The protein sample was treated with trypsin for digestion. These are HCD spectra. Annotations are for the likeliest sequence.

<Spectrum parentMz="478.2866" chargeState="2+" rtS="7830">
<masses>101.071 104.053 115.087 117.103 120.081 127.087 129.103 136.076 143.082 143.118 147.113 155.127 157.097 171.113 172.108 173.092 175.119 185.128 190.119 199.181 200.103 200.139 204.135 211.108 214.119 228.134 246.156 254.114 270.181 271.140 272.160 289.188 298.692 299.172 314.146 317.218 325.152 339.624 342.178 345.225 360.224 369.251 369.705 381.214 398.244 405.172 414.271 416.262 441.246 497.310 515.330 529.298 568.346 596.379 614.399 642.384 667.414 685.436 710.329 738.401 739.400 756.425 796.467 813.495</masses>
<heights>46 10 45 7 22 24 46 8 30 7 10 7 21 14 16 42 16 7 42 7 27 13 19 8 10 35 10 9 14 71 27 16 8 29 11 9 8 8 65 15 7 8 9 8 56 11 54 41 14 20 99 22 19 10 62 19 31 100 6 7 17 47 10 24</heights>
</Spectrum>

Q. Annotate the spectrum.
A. 101.071 is imm Q; 115.087 is a_1; 143.082 is b_1; 143.118 is internal AV-CO; 171.113 is internal AV; 172.108 is internal QA-CO; 175.119 is y_1; 200.103 is internal QA; 246.156 is y_2; 254.114 is b_2-NH3; 270.181 is internal AVV; 271.140 is b_2; 299.172 is internal QAV; 325.152 is b_3-NH3; 342.178 is b_3; 345.225 is y_3; 369.251 is internal VVAV; 416.262 is y_4; 441.246 is b_4; 515.330 is y_5; 614.399 is y_6; 685.436 is y_7; 796.467 is y_8-NH3; 813.495 is y_8

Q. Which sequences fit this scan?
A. [+43.0058]-VQAVVAVAR
ID confidence: 99%

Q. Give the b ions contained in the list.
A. b1, b2, b3 and b4.